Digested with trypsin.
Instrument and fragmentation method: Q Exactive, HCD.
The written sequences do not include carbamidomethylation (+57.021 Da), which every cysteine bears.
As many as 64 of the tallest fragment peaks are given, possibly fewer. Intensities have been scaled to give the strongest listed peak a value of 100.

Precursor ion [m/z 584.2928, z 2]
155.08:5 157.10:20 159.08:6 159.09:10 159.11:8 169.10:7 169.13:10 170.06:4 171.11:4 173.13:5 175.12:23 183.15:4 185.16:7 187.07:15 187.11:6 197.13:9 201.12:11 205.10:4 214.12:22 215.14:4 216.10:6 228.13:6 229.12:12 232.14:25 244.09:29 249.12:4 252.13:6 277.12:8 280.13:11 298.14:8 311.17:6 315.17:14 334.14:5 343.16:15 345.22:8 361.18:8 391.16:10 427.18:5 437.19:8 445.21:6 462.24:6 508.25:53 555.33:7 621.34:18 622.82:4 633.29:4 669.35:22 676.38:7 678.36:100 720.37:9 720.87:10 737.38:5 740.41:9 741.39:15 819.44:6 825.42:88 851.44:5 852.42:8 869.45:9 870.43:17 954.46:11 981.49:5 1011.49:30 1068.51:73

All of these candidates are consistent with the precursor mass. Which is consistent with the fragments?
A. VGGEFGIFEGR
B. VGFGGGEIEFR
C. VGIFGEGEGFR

A

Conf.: 99%
Fragment assignments: 157.10 = b2; 159.08 = GE-CO internal; 171.11 = GI internal; 175.12 = y1; 187.07 = GE internal; 205.10 = FG internal; 214.12 = b3; 232.14 = y2; 244.09 = GGE internal; 249.12 = EF-CO internal; 277.12 = EF internal; 311.17 = y5++; 315.17 = a4; 334.14 = GEF internal; 343.16 = b4; 361.18 = y3; 391.16 = GGEF internal; 508.25 = y4; 621.34 = y5; 678.36 = y6; 825.42 = y7; 954.46 = y8; 1011.49 = y9; 1068.51 = y10